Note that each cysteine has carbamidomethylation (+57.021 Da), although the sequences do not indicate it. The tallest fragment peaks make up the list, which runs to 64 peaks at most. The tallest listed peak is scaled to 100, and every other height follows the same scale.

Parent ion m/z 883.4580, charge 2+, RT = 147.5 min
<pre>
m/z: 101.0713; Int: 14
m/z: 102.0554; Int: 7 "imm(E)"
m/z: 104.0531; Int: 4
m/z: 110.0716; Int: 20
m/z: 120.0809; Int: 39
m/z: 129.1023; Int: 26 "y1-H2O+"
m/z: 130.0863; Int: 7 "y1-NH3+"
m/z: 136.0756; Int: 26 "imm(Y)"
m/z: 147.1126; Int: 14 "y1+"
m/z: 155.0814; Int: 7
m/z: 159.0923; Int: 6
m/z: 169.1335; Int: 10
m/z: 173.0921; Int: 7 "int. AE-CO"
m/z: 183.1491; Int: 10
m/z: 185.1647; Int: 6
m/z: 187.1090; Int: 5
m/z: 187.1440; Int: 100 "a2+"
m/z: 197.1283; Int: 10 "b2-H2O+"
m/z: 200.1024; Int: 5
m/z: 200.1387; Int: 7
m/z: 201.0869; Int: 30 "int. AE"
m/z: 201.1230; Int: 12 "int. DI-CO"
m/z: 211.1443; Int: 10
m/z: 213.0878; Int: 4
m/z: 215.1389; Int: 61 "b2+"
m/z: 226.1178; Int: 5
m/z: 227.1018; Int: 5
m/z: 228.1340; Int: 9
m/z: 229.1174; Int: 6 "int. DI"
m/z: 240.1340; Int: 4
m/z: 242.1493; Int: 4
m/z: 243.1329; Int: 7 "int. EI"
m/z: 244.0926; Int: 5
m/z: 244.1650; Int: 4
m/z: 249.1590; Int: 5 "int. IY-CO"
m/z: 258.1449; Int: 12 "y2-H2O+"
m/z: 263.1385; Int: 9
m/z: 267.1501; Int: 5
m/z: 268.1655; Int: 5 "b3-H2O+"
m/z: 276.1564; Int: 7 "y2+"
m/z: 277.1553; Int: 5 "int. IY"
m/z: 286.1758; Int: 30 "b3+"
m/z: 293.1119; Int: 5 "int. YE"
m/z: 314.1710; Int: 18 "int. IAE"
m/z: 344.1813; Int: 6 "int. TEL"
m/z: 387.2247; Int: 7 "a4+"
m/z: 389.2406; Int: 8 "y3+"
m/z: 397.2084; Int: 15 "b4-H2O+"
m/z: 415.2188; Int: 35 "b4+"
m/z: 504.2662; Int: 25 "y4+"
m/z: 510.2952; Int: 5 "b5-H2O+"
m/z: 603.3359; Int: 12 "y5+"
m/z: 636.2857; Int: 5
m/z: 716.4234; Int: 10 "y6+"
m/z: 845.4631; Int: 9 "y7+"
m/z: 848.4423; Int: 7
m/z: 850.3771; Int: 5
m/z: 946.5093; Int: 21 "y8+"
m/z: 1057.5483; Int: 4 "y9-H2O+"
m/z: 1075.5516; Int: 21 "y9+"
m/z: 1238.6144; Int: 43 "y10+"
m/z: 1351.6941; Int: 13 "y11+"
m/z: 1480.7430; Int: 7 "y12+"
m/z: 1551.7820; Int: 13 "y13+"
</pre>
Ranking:
- TIAEIYETELVDIEK [confident, 99%]
Mods: none
Chemical formula: C79H128N16O29
Calculated mass: 1764.9033 Da
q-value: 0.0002
From protein: Beta-soluble NSF attachment protein (NAPB, Q9H115)
Protein's organism: Homo sapiens
Termini: one end was not made by the enzyme

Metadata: Material from Homo sapiens was analysed. The sample: material: brain; extract: sarkosyl-insoluble fraction; method: label-free LC-MS/MS, Q Exactive Plus. The enzyme used for digestion was trypsin. Acquired with HCD fragmentation.